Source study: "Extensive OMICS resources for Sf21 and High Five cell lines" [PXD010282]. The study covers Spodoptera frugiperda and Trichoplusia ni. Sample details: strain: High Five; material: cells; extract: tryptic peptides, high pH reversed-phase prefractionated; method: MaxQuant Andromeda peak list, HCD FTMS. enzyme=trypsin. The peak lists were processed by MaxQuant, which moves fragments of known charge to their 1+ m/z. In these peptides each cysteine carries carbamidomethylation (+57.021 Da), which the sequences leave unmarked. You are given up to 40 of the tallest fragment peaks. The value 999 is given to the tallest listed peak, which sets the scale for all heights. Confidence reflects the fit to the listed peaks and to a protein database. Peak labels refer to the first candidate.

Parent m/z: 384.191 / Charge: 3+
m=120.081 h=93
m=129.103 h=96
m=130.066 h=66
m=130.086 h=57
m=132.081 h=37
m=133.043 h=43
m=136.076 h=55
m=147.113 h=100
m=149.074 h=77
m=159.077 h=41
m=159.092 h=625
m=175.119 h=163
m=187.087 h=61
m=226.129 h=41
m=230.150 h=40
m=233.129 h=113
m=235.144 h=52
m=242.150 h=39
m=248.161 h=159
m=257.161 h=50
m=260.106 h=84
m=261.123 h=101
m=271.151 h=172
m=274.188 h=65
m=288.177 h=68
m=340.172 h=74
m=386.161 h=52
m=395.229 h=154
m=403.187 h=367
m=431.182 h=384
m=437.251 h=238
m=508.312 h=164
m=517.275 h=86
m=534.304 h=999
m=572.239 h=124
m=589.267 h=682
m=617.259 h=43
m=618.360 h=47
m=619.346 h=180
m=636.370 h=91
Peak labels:
| m/z | ion |
|---|---|
| 175.119 | y1 |
| 274.188 | y2 |
| 437.251 | y3 |
| 534.304 | y4 |
| 271.151 | b2 |
| 431.182 | b3 |
| 617.259 | b4 |
| 257.161 | y2-NH3 |
| 517.275 | y4-NH3 |
| 403.187 | a3 |
| 589.267 | a4 |
| 233.129 | internal-PY-CO |
| 261.123 | internal-PY |
| 133.043 | imm C(cam) |
| 136.076 | imm Y |
| 159.092 | imm W |
Top hit: RNCWPYVR
Confidence: 99%
Modifications: only the fixed ones | Molecular formula: C51H75N17O12S | Theoretical neutral mass: 1149.5502 Da | Intensity explained: 68% | Bonds covered: 6 of 7 | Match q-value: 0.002 | Organism: Spodoptera frugiperda | Residues whose order the peaks leave open: R1-N2